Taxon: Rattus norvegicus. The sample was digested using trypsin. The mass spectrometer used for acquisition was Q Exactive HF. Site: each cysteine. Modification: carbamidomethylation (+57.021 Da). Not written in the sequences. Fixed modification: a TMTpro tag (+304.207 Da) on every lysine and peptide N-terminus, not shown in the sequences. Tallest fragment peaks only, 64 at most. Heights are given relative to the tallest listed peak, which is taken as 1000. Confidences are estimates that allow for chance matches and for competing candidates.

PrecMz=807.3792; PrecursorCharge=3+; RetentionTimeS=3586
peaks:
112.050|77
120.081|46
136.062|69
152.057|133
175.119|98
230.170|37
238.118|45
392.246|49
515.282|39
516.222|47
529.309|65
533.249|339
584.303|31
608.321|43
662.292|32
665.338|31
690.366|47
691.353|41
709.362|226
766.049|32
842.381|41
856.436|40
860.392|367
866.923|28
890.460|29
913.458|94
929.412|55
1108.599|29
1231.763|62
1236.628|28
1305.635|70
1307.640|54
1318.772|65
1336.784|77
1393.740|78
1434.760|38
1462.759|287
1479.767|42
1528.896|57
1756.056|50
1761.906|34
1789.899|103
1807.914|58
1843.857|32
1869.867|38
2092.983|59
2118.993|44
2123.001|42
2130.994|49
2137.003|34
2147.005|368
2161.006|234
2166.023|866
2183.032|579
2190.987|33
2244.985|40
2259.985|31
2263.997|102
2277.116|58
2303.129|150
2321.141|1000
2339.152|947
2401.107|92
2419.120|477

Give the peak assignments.
175.119: y(1) | 533.249: y(4) | 662.292: y(5) | 860.392: y(7) | 392.246: b(1) | 608.321: b(3) | 709.362: b(4) | 856.436: b(5) | 913.458: b(6) | 1393.740: b(11) | 516.222: y(4)-17 | 842.381: y(7)-18 | 929.412: y(8)-98 | 691.353: b(4)-18 | 1462.759: b(12)-98 | 1789.899: b(15)-98 | 1869.867: b(15)-18 | 120.081: imm(F)

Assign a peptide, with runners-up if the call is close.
{"SSETFGPAGVRS(ph)PTEPTCR": 0.99}